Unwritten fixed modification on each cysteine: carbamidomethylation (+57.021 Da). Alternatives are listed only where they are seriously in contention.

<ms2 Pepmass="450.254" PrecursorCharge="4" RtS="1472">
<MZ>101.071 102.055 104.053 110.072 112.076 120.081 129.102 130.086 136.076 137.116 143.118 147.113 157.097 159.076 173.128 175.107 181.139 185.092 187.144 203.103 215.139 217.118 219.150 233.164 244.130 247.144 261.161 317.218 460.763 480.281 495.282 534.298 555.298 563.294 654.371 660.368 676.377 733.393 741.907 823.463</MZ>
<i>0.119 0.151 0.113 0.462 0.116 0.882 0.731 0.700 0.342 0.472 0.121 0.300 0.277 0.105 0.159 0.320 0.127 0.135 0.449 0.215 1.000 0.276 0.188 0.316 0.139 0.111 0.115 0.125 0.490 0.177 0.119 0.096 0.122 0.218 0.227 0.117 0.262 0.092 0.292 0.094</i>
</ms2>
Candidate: TTIYKRDPSKQYGLK
Estimated confidence: very high
Modifications: none; Chemical formula: C81H132N22O24; Cleavages seen: 8 of 14; From protein: Proliferation-associated protein 2G4 (PA2G4, Q9UQ80); Location: 244-258; Taxon: Homo sapiens
Peak annotations: y1 = 147.11, y3 = 317.22, y4 = 480.28, y7 = 823.46, y8++ = 460.76, y11++ = 660.37, y12++ = 741.91, b2 = 203.10, y1-H2O = 129.10, y1-NH3 = 130.09, y12-NH3++ = 733.39, b2-H2O = 185.09, a2 = 175.11, int YKRD = 563.29, immonium Q = 101.07, immonium Y = 136.08

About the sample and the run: organism=Homo sapiens. Conditions of this sample: strain: MCF-7; material: cell lysate; method: SILAC, Q Exactive; silac pair: MCF-7 vs MCF-7 control. The proteins had been digested by trypsin. Spectra were acquired by HCD fragmentation.